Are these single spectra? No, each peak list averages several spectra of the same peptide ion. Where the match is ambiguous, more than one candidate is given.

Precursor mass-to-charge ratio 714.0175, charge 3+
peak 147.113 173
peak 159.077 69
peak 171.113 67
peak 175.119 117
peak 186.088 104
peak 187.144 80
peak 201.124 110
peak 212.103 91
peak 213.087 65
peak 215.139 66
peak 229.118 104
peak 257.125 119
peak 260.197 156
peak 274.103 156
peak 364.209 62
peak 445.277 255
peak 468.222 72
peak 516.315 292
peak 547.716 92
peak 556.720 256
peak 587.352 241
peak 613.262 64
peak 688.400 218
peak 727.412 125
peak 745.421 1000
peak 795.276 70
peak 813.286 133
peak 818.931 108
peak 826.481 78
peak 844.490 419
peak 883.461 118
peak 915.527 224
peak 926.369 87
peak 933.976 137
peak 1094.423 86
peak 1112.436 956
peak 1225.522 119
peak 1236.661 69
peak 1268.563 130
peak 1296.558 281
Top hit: SGETEDATIADLAVGTAAGQIK with a sodium ion in place of a proton (+21.982 Da) (unlocalised) (prob. 99%)
What each peak is:
147.113 y1+
159.077 int. GT
171.113 int. AV
186.088 int. GQ
187.144 int. TI-CO
201.124 int. DL-CO
215.139 int. TI
229.118 int. DL
257.125 int. AGQ
260.197 y2+
274.103 b3+
364.209 y8-H2O++
445.277 y4+
516.315 y5+
587.352 y6+
688.400 y7+
727.412 y8-H2O+
745.421 y8+
795.276 b8-H2O+
813.286 b8+
818.931 y17++
826.481 y9-H2O+
844.490 y9+
915.527 y10+
926.369 b9+
933.976 y19++
1094.423 b11-H2O+
1112.436 b11+
1225.522 b12+
1268.563 a13+
1296.558 b13+

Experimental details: Sampled organism(s): Escherichia coli. For these spectra the fragmentation method was HCD.